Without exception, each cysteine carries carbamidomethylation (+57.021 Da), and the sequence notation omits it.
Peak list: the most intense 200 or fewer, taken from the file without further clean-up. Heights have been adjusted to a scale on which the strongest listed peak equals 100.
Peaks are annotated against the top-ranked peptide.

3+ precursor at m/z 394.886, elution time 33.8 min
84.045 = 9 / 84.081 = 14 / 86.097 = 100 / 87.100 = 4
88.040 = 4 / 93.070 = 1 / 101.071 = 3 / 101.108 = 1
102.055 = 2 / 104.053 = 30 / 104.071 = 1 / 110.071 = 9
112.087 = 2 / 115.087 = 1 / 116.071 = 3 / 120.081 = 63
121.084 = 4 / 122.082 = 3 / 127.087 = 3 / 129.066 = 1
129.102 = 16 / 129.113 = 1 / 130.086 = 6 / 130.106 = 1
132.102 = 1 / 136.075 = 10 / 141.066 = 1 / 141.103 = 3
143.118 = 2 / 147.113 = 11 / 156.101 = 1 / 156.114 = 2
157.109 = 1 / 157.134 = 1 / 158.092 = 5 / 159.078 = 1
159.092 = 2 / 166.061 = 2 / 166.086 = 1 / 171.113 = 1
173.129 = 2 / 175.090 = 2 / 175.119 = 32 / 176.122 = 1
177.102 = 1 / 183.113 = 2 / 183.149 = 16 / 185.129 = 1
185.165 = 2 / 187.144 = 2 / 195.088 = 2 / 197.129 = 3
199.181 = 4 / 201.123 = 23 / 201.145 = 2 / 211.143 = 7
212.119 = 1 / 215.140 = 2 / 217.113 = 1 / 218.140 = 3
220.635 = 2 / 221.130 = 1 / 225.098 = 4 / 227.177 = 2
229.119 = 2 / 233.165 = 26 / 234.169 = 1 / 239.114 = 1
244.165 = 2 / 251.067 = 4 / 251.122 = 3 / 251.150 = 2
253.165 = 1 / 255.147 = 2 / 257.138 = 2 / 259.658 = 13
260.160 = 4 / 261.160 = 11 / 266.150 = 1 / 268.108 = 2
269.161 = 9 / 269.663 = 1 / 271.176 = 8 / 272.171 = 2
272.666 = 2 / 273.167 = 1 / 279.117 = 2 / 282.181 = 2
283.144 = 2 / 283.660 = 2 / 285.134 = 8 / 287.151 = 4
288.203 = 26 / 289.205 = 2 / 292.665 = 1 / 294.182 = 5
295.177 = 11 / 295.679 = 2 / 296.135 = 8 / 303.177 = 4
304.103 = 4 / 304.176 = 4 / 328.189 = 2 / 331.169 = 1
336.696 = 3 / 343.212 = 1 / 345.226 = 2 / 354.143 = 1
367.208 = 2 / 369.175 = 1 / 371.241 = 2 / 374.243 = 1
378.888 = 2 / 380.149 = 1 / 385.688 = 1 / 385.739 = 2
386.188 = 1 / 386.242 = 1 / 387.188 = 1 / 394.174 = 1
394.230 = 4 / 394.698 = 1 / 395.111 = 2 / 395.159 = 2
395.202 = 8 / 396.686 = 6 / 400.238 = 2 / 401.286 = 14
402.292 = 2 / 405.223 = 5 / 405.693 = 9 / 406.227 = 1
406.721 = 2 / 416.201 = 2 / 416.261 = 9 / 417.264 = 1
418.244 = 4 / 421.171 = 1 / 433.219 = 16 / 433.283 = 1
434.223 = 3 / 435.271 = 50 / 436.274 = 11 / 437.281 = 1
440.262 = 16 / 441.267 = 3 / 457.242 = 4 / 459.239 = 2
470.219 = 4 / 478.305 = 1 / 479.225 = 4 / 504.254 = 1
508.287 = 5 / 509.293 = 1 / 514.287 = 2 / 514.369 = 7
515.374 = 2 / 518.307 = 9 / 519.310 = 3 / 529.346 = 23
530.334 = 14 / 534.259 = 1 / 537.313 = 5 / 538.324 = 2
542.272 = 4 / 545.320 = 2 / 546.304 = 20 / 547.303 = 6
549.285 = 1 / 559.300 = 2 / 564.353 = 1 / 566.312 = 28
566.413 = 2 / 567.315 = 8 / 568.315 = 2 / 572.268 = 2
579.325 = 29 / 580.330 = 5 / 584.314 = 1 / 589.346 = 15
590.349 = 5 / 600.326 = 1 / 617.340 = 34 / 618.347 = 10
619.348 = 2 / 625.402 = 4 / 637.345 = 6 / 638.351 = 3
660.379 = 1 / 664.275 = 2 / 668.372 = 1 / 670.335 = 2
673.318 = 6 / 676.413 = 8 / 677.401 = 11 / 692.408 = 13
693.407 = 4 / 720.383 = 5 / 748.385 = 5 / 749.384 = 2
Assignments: 175.119 = y(1) +R; 288.203 = y(2) +I; 435.271 = y(3) +F; 218.140 = y(3)^2; 566.312 = y(4) +M; 283.660 = y(4)^2; 637.345 = y(5) +A; 304.176 = b(2) +FR; 433.219 = b(3) +E; 217.113 = b(3)^2; 546.304 = b(4) +L; 617.340 = b(5) +A; 748.385 = b(6) +M; 157.109 = y(1)-18; 158.092 = y(1)-17; 271.176 = y(2)-17; 417.264 = y(3)-18; 418.244 = y(3)-17; 549.285 = y(4)-17; 367.208 = y(6)-17^2; 287.151 = b(2)-17; 405.223 = a(3); 518.307 = a(4); 589.346 = a(5); 720.383 = a(6); 157.134 = internal-LA-28; 185.129 = internal-LA; 233.165 = internal-FI-28; 251.122 = internal-MF-28; 261.160 = internal-FI; 279.117 = internal-MF; 84.045 = E-18 immonium; 86.097 = L/I immonium; 102.055 = E immonium; 104.053 = M immonium; 112.087 = R-17 immonium; 120.081 = F immonium; 129.113 = R immonium; 87.100 = L/I immonium iso1; 121.084 = F immonium iso1; 176.122 = y(1) iso1; 234.169 = internal-FI-28 iso1; 289.205 = y(2) iso1; 406.227 = a(3) iso1; 434.223 = b(3) iso1; 436.274 = y(3) iso1; 437.281 = y(3) iso2; 519.310 = a(4) iso1; 547.303 = b(4) iso1; 567.315 = y(4) iso1; 568.315 = y(4) iso2; 590.349 = a(5) iso1; 618.347 = b(5) iso1; 619.348 = b(5) iso2; 638.351 = y(5) iso1; 749.384 = b(6) iso1
Top hit: FRELAMFIR - 99%
Modifications: none
Theoretical neutral mass: 1181.6379 Da
Cleavages seen: 7 of 8
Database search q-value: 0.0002
From protein: Sushi, von Willebrand factor type A, EGF and pentraxin domain-containing protein 1 (pdam_00014858, A0A3M6THX7)
Position in protein: 219-227
Observed mass: 1181.636 Da
Residues whose order the peaks leave open: F1-R2

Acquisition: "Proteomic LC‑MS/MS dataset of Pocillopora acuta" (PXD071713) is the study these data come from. Material from Pocillopora acuta was analysed. Sample conditions: material: whole larvae (pool of 10); time: stage 4 settler. Enzymatic digestion was performed using trypsin. Fragmentation was carried out by HCD, with Q Exactive HF as the instrument.